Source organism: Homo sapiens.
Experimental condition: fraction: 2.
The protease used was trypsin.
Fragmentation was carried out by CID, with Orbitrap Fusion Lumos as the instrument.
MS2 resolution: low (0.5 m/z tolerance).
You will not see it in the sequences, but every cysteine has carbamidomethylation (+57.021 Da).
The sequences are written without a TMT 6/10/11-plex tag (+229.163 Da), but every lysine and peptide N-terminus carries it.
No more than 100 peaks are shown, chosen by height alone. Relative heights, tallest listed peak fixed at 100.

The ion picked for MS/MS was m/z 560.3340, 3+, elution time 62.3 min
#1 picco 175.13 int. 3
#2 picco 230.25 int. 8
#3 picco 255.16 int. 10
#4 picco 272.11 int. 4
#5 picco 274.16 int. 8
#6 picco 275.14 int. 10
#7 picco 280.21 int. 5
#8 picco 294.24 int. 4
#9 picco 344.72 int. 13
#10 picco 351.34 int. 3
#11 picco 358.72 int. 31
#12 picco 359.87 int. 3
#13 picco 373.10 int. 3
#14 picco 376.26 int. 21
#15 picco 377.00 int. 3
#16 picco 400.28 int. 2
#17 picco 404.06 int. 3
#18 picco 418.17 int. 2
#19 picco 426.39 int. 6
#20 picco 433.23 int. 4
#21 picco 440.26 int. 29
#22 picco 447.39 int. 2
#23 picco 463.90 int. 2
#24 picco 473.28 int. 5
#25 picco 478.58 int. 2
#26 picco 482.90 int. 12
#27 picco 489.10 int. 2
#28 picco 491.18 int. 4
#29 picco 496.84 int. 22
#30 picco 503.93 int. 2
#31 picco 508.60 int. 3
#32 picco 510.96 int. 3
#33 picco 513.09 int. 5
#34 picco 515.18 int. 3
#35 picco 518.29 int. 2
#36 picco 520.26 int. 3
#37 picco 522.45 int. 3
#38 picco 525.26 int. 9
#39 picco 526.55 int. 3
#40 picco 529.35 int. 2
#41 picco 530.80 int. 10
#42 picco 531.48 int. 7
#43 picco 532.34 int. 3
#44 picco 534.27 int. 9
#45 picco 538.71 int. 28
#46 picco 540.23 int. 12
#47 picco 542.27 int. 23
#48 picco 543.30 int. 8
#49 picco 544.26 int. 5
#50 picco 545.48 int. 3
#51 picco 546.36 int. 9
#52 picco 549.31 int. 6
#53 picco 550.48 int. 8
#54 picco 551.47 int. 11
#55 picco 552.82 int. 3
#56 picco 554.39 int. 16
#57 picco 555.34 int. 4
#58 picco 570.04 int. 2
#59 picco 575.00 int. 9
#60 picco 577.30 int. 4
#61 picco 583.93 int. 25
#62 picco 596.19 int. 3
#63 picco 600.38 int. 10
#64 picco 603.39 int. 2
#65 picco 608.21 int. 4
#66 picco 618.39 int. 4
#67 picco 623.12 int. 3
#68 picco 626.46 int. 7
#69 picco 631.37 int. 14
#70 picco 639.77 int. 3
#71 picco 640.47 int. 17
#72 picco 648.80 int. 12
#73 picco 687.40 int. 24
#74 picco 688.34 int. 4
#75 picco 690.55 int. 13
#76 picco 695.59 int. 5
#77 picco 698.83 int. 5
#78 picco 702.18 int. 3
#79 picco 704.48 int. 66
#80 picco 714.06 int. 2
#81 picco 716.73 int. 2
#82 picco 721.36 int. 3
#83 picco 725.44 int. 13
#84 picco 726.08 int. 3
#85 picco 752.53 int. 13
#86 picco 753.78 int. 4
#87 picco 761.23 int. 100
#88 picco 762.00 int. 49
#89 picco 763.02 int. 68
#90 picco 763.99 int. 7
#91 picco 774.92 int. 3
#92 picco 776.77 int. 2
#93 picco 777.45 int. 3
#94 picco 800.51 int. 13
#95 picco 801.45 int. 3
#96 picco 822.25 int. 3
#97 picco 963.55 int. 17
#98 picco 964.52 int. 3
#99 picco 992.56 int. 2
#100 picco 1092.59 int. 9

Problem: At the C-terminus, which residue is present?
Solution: Arginine, symbol R.

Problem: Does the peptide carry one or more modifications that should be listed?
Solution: No modification to report.

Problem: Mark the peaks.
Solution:
| m/z | ion |
|---|---|
| 175.13 | y1 +R |
| 272.11 | y2 +P |
| 400.28 | y3 +Q |
| 600.38 | y5 +SL |
| 687.40 | y6 +S |
| 800.51 | y7 +L |
| 963.55 | y8 +Y |
| 1092.59 | y9 +E |
| 358.72 | b2++ +KE |
| 440.26 | b3++ +Y |
| 992.56 | b4 +L |
| 496.84 | b4++ |
| 540.23 | b5++ +S |
| 583.93 | b6++ +S |
| 640.47 | b7++ +L |
| 704.48 | b8++ +Q |
| 255.16 | y2-NH3 |
| 575.00 | b6-H2O++ |
| 631.37 | b7-H2O++ |
| 554.39 | prec-H2O+++ |
| 688.34 | y6 M+1 |
| 801.45 | y7 M+1 |
| 964.52 | y8 M+1 |

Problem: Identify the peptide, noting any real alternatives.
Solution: KEYLSSLQPR (prob. 0.99)

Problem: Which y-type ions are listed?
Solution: y1, y2, y3, y5, y6, y7, y8 and y9.